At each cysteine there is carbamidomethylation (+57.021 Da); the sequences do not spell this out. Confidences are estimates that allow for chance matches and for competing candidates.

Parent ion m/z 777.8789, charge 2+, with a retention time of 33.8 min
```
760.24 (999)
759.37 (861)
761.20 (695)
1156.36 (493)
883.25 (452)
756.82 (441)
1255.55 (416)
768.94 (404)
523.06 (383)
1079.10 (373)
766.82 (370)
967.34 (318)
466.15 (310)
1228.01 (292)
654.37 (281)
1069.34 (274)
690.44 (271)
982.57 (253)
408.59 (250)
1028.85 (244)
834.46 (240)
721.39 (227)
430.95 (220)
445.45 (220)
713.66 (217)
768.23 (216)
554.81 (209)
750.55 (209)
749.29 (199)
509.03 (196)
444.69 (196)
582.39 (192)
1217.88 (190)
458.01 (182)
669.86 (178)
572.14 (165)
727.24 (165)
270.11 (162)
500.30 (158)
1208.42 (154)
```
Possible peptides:
#1 LWVSSVDYESDVR (99%)
Mods: none
Molecular formula: C69H103N17O24
Calculated mass: 1553.7362 Da
Precursor error: +4.5 ppm
Explained intensity: 26%
Bonds covered: 7 of 12
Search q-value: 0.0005
Residues whose order the peaks leave open: Y8-R13
Ions assigned:
| m/z | ion |
|---|---|
| 1156.36 | y10 |
| 883.25 | y7 |
| 1255.55 | y11 |
| 768.94 | precursor-H2O^2 |
| 654.37 | b6-H2O |
| 1069.34 | y9 |
| 982.57 | y8 |
| 721.39 | y12^2 |
| 768.23 | y6 |
| 458.01 | a4 or y4-H2O |

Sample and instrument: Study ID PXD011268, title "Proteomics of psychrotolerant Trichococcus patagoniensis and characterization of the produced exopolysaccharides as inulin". The biological source of the sample is Trichococcus patagoniensis. Conditions of this sample: strain: DSM 18806T; material: cells; treatment: growth at 30 °C; extract: French press lysate, in-gel tryptic digest; fraction: gel slice d. Cleaved with trypsin. For these measurements the instrument was LTQ Orbitrap and fragmentation was done by CID. Low-resolution MS/MS; allow 0.5 m/z on fragment masses.